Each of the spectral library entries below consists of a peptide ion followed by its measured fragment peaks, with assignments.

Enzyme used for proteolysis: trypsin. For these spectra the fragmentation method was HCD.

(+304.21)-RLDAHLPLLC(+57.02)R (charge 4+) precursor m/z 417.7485
110.07  76 imm(H) | 158.09  8 y1-NH3 | 175.12  28 y1 | 183.15  36 LP-CO internal | 211.14  21 LP internal
274.12  6 LC(+57.02) internal | 290.51  22 | 305.21  20 cleaved tag | 309.22  5 | 318.12  22 y2-NH3
324.23  6 LPL internal | 329.69  14 y5^2 | 335.15  16 y2 | 344.71  6 | 345.22  100 b3^2
366.74  5 | 380.74  30 b4^2 | 390.30  20 | 426.75  6 | 431.21  10 y3-NH3
434.77  8 | 435.27  93 | 448.23  62 y3 | 448.77  5 | 449.26  94 b5^2
491.81  17 | 505.81  13 b6^2 | 561.32  58 y4 | 641.34  6 y5-NH3 | 658.37  76 y5
672.40  7 b3-NH3 | 689.43  10 b3 | 709.39  7 | 712.40  6 | 714.41  6
737.39  4 | 742.40  5 | 743.44  7 b4-NH3 | 760.46  10 b4 | 897.52  5 b5
Conf.: 99%

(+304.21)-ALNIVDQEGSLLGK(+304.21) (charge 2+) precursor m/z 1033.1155
175.12  14 | 227.90  10 | 230.17  52 | 233.18  24 | 246.16  24
305.21  54 cleaved tag | 323.23  9 | 348.26  20 a1 | 376.25  73 b1 | 388.29  23
451.32  60 y1 | 489.34  26 b2 | 508.34  100 y2 | 603.38  87 b3 | 621.43  42 y3
688.47  22 a4 | 716.46  74 b4 | 734.51  16 y4 | 758.42  11 | 759.46  16
815.53  55 b5 | 878.57  41 y6 | 930.56  52 b6 | 1007.61  23 y7 | 1024.59  12 prec-NH3^2
1058.61  17 b7 | 1118.64  20 y8-NH3 | 1135.67  25 y8 | 1187.66  24 b8 | 1250.69  35 y9
1331.72  18 b10 | 1349.76  22 y10 | 1426.78  11 b11-H2O | 1462.84  10 y11 | 1482.74  16
1557.87  13 b12 | 1576.87  12 | 1905.09  20 | 1908.07  13 | 1909.07  17
Conf.: 99%

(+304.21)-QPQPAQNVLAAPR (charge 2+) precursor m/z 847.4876
175.12  9 y1 | 226.12  7 PQ internal | 230.17  13 | 248.19  5 | 255.15  8 y2-NH3
272.17  9 y2 | 297.16  5 QPA internal | 305.21  16 cleaved tag | 322.24  8 | 343.21  5 y3
359.24  15 | 376.25  4 | 405.28  30 a1 | 411.20  4 PAQN internal | 414.25  5 y4
419.26  5 | 432.27  4 | 433.27  92 b1 | 510.27  6 PAQNV internal | 527.33  5 y5
548.37  7 | 571.32  7 | 584.33  7 | 630.39  5 a3 | 658.39  18 b3
708.38  10 | 735.38  4 | 740.44  4 y7 | 838.98  6 prec-NH3^2 | 986.49  5
1036.59  39 y10 | 1206.77  4 | 1244.68  4 y12-NH3 | 1261.70  100 y12 | 1464.82  6
1519.84  5 | 1532.86  7 | 1533.86  17 | 1536.85  42 | 1539.85  9
Conf.: 99%